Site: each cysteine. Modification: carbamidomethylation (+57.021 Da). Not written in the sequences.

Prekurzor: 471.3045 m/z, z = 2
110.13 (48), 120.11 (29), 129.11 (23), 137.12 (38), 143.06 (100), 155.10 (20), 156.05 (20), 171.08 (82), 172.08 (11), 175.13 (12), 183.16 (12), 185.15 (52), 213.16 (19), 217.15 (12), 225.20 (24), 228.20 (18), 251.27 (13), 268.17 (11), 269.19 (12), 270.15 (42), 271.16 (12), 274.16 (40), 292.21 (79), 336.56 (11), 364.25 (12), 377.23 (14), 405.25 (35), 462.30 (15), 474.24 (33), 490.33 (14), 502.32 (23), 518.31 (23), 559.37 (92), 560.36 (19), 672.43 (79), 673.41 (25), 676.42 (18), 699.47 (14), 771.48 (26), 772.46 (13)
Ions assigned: 110.13 -> imm. H | 137.12 -> y1-H2O | 143.06 -> a2 | 155.10 -> y1 | 171.08 -> b2 | 270.15 -> b3 | 274.16 -> y2-H2O | 292.21 -> y2 | 405.25 -> y3 | 462.30 -> precursor-H2O²⁺ | 502.32 -> y4 | 559.37 -> y5 | 560.36 -> y5 13C | 672.43 -> y6 | 673.41 -> y6 13C | 771.48 -> y7 | 772.46 -> y7 13C
Assignment: GLVLGPIHK(+8.01)
Estimated probability: 0.99
Precursor error: -0.5 ppm | Bond coverage: 7 of 8 | Protein match: Amino acid transporter heavy chain SLC3A2 (SLC3A2, P08195) | Residues: 258-266 | Neutral mass: 940.594 Da | Order taken from the database: G1-L2

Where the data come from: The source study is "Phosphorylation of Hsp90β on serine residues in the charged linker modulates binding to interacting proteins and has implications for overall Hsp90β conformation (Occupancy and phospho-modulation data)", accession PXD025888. The sample is from Homo sapiens. Acquisition was done on Orbitrap Fusion. Expect fragment mass errors of up to 0.5 m/z.